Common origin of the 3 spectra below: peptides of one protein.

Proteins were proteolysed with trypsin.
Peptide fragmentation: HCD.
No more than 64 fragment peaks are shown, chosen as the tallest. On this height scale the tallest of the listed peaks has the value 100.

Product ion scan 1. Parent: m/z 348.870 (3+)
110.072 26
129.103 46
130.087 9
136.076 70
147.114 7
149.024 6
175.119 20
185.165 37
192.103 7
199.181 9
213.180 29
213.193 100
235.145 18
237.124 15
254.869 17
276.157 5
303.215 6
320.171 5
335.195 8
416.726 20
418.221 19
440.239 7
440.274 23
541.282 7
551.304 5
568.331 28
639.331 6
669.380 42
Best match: LVYTQHRK (99%)
Fragment assignments: 136.076 = Y immonium; 129.103 = y1-H2O+; 669.380 = y5+; 185.165 = a2+; 568.331 = y4+; 110.072 = H immonium; 440.274 = y3+; 416.726 = y6++; 130.087 = y1-NH3+; 335.195 = y5++; 147.114 = y1+; 303.215 = y2+; 276.157 = y4-NH3++; 551.304 = y4-NH3+

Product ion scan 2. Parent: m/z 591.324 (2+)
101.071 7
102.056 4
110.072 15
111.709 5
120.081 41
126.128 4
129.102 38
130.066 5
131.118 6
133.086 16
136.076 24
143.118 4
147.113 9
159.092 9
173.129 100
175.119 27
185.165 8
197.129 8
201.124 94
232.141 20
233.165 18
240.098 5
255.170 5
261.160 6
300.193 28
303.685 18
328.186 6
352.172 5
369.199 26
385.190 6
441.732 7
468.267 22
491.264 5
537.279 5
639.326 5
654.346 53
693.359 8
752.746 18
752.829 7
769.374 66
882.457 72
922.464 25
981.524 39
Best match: SLVLDWVHGR (99%)
Fragment assignments: 173.129 = a2+; 201.124 = b2+; 882.457 = y7+; 769.374 = y6+; 654.346 = y5+; 981.524 = y8+; 300.193 = b3+; 175.119 = y1+; 369.199 = y3+; 468.267 = y4+; 232.141 = y2+; 110.072 = H immonium; 159.092 = W immonium; 441.732 = y7++; 385.190 = y6++; 328.186 = internal-VLD; 352.172 = y3-NH3+; 491.264 = y8++

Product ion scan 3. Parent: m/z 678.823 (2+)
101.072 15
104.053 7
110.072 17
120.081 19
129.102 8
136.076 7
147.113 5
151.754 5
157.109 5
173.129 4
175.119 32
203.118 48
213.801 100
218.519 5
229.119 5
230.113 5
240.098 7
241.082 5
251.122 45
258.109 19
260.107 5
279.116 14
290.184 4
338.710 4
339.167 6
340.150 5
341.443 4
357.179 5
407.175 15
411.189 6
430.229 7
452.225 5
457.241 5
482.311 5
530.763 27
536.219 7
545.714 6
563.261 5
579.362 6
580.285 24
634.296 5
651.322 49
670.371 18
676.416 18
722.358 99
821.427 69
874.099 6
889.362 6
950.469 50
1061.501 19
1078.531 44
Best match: FMQEVAAQNYR (99%)
Fragment assignments: 722.358 = y6+; 821.427 = y7+; 950.469 = y8+; 651.322 = y5+; 251.122 = a2+; 1078.531 = y9+; 175.119 = y1+; 530.763 = y9-H2O++; 580.285 = y4+; 258.109 = internal-QE; 1061.501 = y9-NH3+; 120.081 = F immonium; 407.175 = b3+; 101.072 = Q immonium; 279.116 = b2+; 136.076 = Y immonium; 240.098 = internal-QE-H2O; 104.053 = M immonium; 536.219 = b4+; 339.167 = internal-QEV-H2O; 563.261 = y4-NH3+; 230.113 = internal-QE-CO; 229.119 = internal-EV; 634.296 = y5-NH3+; 157.109 = y1-H2O+; 260.107 = internal-MQ; 452.225 = y3+; 357.179 = internal-QEV

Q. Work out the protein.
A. WD repeat-containing protein 81 (WDR81, Q562E7, Homo sapiens).